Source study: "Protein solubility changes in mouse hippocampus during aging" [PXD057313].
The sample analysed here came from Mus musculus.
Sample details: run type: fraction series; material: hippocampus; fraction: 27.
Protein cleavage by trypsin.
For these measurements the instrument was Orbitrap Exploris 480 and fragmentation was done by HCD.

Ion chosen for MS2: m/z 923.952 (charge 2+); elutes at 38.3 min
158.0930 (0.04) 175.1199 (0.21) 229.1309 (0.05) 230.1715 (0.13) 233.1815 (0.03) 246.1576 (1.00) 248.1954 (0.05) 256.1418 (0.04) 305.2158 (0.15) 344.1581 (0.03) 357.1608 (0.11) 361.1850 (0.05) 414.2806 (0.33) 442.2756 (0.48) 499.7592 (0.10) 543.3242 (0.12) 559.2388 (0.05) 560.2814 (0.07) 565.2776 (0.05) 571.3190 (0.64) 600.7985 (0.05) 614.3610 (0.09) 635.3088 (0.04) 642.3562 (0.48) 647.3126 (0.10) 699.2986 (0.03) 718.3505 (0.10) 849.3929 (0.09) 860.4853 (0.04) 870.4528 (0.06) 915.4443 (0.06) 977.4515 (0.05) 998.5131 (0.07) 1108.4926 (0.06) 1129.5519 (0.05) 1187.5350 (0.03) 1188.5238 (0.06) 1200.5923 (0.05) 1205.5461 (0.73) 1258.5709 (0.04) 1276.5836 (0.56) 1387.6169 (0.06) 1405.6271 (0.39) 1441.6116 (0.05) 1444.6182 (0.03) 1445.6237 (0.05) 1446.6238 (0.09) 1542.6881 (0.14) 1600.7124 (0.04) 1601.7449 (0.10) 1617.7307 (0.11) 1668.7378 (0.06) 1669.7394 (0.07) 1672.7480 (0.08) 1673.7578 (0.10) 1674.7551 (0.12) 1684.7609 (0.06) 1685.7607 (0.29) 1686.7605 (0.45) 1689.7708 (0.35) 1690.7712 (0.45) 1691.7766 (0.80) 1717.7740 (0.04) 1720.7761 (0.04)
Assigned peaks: 175.1199 -> y1 +R | 246.1576 -> y2 +A | 361.1850 -> y3 +D | 560.2814 -> y5 +AQ | 647.3126 -> y6 +S | 718.3505 -> y7 +A | 849.3929 -> y8 +M | 977.4515 -> y9 +Q | 1108.4926 -> y10 +M | 1205.5461 -> y11 +P | 1276.5836 -> y12 +A | 1405.6271 -> y13 +E | 442.2756 -> b1 +[+304.2071]-H | 571.3190 -> b2 +E | 642.3562 -> b3 +A | 870.4528 -> b5 +PM | 998.5131 -> b6 +Q | 1129.5519 -> b7 +M | 565.2776 -> b7²⁺ | 1200.5923 -> b8 +A | 600.7985 -> b8²⁺ | 1601.7449 -> b12 | 158.0930 -> y1-NH3 | 229.1309 -> y2-NH3 | 344.1581 -> y3-NH3 | 1187.5350 -> y11-H2O | 1188.5238 -> y11-NH3 | 1258.5709 -> y12-H2O | 1387.6169 -> y13-H2O | 635.3088 -> b9-H2O²⁺ | 414.2806 -> a1 | 543.3242 -> a2 | 614.3610 -> a3 | 915.4443 -> p-NH3²⁺ | 357.1608 -> internal PMQ | 559.2388 -> internal PMQMA | 305.2158 -> intact tag
Best candidate: [+304.2071]-HEAPMQMASAQDAR
Match probability: 99%
Mods: a TMTpro tag on the N-terminus | Molecular formula: C69[13C]7H124N22[15N]2O25S2 | Cleavages seen: 12 of 13 | Organism: Mus musculus